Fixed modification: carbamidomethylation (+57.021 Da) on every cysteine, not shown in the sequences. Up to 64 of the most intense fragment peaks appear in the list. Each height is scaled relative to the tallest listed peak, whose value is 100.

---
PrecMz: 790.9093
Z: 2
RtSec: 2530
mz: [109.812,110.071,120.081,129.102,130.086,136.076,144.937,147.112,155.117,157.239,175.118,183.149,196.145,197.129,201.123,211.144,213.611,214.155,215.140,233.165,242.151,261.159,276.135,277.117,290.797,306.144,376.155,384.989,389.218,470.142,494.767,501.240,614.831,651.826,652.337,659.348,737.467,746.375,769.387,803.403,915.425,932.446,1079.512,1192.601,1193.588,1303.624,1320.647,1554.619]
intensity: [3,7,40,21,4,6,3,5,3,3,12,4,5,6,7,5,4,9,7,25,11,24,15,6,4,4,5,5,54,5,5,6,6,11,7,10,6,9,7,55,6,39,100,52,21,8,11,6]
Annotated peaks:
y1+ +R 175.118
y5+ 659.348
y6+ +S 746.375
y7+ +G 803.403
y8+ +E 932.446
y9+ +F 1079.512
y10+ +I 1192.601
y11+ +Q 1320.647
b2+ +IF 261.159
b3+ +Q 389.218
y8-NH3+ 915.425
y11-NH3+ 1303.624
y11-H2O++ 651.826
a2+ 233.165
QI-CO internal 214.155
QI internal 242.151
FQ internal 276.135
FE internal 277.117
immonium F 120.081
Best match: IFQIFEGSNEIQR
Certainty: confident
Calculated mass: 1579.7995 Da; Matched intensity: 73%; Cleavages seen: 8 of 12; From protein: Acyl-CoA dehydrogenase, C-terminal domain protein (ANACAC_01346, B0MCQ4); Observed mass: 1579.804 Da

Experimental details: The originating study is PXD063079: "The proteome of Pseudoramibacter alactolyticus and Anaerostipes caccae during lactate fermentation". The study's record names Anaerostipes caccae and Pseudoramibacter alactolyticus. Cleavage enzyme: trypsin. Mass spectrometer Q Exactive, fragmentation HCD.